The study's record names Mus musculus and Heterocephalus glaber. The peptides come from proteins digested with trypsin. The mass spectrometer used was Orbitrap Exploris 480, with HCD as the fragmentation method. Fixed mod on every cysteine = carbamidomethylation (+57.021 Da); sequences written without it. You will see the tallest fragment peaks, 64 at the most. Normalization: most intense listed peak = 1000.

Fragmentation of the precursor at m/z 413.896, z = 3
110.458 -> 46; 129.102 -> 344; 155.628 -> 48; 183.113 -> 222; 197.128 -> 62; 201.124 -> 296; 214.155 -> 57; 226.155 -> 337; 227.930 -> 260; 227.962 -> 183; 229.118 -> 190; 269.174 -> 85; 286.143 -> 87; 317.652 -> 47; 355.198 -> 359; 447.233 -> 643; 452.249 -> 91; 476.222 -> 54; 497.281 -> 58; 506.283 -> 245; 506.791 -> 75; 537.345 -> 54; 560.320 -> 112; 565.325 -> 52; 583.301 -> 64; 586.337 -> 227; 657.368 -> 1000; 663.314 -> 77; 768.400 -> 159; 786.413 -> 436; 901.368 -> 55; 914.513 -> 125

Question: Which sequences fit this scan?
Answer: LDPKEPLGSQR
Confidence: confident, 99%
Alternatives: none found

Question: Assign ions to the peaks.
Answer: 201.12 [a2], 226.16 [PK internal], 229.12 [b2], 355.20 [PKE internal], 447.23 [y4], 452.25 [PKEP internal], 497.28 [y9-H2O++], 506.28 [y9++], 560.32 [y5], 657.37 [y6], 768.40 [y7-H2O], 786.41 [y7], 914.51 [y8]

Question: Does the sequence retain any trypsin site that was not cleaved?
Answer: Cleavage did not occur after K4; the total is 1.

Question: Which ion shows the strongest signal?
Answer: The ion y6 gives the peak at m/z 657.368; it corresponds to the last 6 residues (PLGSQR), charge 1+.

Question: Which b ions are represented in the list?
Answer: b2.